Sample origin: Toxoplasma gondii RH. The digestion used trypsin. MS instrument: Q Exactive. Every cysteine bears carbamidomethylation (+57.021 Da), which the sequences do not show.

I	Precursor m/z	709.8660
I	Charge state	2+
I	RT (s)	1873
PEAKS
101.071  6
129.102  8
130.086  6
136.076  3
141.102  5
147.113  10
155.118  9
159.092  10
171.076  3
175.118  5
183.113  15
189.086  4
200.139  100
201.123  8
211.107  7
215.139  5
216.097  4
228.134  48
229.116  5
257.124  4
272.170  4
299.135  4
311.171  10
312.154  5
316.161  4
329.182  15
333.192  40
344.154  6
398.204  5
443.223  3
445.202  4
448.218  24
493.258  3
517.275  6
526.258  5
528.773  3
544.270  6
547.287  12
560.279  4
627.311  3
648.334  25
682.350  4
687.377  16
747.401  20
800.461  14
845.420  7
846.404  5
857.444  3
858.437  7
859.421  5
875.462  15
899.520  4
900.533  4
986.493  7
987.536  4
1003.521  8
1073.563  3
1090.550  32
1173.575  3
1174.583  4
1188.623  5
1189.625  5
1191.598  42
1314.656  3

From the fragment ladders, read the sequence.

In neutral form, the 2+ precursor at m/z 709.8660 has a mass of 1417.717 Da.

With water plus a proton (19.018) as the starting point, the y ladder from the C-terminus reads:
y1 147.113: +128.095 = K
y2 333.192: +186.079 = W
y3 448.218: +115.026 = D
y4 547.287: +99.069 = V
y5 648.334: +101.047 = T
y6 747.401: +99.067 = V
y7 875.462: +128.061 = Q
y8 1003.521: +128.059 = Q
y9 1090.550: +87.029 = S
y10 1191.598: +101.048 = T
Step from the last y ion to MH+: 227.13 = a gap, perhaps A + R, or L/I + N, or Q + V

b-ion ladder, read starting at the N-terminus, from a single proton (1.007):
b2 228.134: +227.127 = a gap, perhaps A + R, or L/I + N, or Q + V
b3 329.182: +101.048 = T
b5 544.270: +215.088 = a gap, perhaps N + T, or Q + S

These steps get as far as <gap 227.127>TSQQVTVDWK, leaving the gaps open.

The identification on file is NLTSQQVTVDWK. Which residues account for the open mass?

Gap 227.127 -> NL (227.127)
The peptide's calculated mass is 1417.720 Da.

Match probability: 0.99
Matched peaks:
y1 +K	147.113
y2 +W	333.192
y3 +D	448.218
y4 +V	547.287
y5 +T	648.334
y6 +V	747.401
y7 +Q	875.462
y8 +Q	1003.521
y9 +S	1090.550
y10 +T	1191.598
b2 +NL	228.134
b3 +T	329.182
b5 +SQ	544.270
y1-H2O	129.102
y1-NH3	130.086
y2-NH3	316.161
y7-H2O	857.444
y7-NH3	858.437
y8-NH3	986.493
y8-H2O++	493.258
b2-NH3	211.107
b3-H2O	311.171
b3-NH3	312.154
b4-H2O	398.204
b5-H2O	526.258
a2	200.139
int. TS-H2O	171.076
int. VT-H2O	183.113
int. TS	189.086
int. VT	201.123
int. LT	215.139
int. SQ	216.097
int. QQ	257.124
int. SQQ	344.154
int. SQQV	443.223
int. TSQQ	445.202
Q immonium	101.071
W immonium	159.092